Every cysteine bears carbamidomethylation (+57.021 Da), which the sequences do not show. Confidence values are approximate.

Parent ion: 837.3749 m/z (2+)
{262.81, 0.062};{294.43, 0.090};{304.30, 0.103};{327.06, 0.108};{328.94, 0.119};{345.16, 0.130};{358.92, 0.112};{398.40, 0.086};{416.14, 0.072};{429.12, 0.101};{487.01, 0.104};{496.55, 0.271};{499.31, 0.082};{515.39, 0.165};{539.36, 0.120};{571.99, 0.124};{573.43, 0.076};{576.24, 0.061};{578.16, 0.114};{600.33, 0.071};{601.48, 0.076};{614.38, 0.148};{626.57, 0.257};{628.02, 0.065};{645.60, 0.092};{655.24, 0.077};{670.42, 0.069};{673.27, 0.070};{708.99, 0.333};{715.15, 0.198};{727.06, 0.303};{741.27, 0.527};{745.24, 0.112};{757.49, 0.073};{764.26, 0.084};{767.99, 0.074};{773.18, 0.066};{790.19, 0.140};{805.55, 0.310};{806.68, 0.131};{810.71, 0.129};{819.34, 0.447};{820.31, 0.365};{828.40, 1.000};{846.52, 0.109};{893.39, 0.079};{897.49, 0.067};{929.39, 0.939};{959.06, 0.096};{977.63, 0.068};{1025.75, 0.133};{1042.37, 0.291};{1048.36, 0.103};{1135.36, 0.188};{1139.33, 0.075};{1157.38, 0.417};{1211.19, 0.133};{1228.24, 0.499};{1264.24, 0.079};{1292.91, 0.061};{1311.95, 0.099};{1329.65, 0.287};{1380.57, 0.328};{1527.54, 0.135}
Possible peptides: {"SASVTADLTSDSNMM[+15.9949]K": 0.85, "SASVTADLTSDSNM[+15.9949]MK": 0.15}
The fragments leave the site open.
PTMs: oxidation on M15 | Molecular formula: C65H112N18O29S2 | Calculated mass: 1672.7284 Da | Intensity explained: 42% | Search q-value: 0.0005 | From protein: Capsid protein (CLNEO_07230, A0A136WGA8) | Position in protein: 19-34 | Organism: Anaerotignum neopropionicum | Precursor neutral mass: 1672.735 Da | Stretches of unproven order: S1-S3, N13-M14
Fragment matches (first sequence): [(327.06, "b(4)-H2O"), (345.16, "b(4)"), (499.31, "b(6)-H2O"), (539.36, "y(4)"), (614.38, "b(7)-H2O"), (715.15, "y(13)++"), (741.27, "y(6)"), (745.24, "b(8)"), (846.52, "b(9)"), (929.39, "y(8)"), (1042.37, "y(9)"), (1048.36, "b(11)"), (1135.36, "b(12)"), (1139.33, "y(10)-H2O"), (1157.38, "y(10)"), (1228.24, "y(11)"), (1329.65, "y(12)"), (1380.57, "b(14)"), (1527.54, "b(15)")]

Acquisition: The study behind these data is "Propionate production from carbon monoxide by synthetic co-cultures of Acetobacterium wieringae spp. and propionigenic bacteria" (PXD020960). Organisms in this study: Acetobacterium wieringae and Anaerotignum neopropionicum DSM 3847. Cell pellets lysed in SDS buffer with sonication; 60 µg protein run shortly on SDS-PAGE, lane cut into four slices, reduced, alkylated, in-gel trypsin digested, C18 cleanup; nanoLC C18 reversed phase, LTQ-Orbitrap XL positive mode, data-dependent CID MS/MS, label-free quantitation. Sample conditions: strain: Acetobacterium wieringae strain JM + Anaerotignum neopropionicum DSM 3847; material: cell pellet; treatment: carbon monoxide with 20 mM acetate; medium: basal medium with 1 mM formate, 0.1 g/L yeast extract, 20 mM acetate, CO/N2/CO2 (50:30:20) headspace; time: day 15; extract: SDS lysate, in-gel trypsin digest; fraction: gel slice 3. The protease used was trypsin. Fragmented using CID. Fragment tolerance: 0.5 m/z.